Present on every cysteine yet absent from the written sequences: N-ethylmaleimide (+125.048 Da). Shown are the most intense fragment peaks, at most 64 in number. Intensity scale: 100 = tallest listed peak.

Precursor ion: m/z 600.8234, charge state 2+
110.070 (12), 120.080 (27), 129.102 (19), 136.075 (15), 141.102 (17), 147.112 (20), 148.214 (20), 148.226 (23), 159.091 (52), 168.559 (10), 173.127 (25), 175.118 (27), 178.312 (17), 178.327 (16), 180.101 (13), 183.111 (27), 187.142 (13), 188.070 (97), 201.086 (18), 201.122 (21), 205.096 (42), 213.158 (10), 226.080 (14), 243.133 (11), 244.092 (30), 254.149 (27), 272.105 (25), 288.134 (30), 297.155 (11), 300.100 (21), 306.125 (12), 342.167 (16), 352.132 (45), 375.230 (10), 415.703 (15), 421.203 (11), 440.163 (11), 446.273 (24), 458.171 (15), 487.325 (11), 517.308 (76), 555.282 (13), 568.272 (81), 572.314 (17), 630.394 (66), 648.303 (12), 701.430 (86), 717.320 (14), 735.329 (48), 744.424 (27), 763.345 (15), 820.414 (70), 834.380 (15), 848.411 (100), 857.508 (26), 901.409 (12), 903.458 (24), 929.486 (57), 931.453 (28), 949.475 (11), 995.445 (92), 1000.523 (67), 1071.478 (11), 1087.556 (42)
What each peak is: y1 (175.118) | y3 (375.230) | y4 (446.273) | y5 (517.308) | y6 (630.394) | y7 (701.430) | y8 (929.486) | y9 (1000.523) | y10 (1087.556) | b2 (201.122) | b2-H2O (183.111) | b3-H2O (254.149) | a2 (173.127) | internal-SACA (458.171)
Top candidate: LSACAIAATVR (very strong, 99%)
Error: -0.8 ppm
Explained intensity: 30%
Cleavages seen: 9 of 10
Residues whose order the peaks leave open: T9-V10

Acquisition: The study covers Yarrowia lipolytica and Rhodotorula toruloides. Recorded for this sample: strain: IFO0880; material: cells; method: label-free data-dependent acquisition, Orbitrap Fusion Lumos. Protein digestion was performed with trypsin. Which fragmentation method? HCD.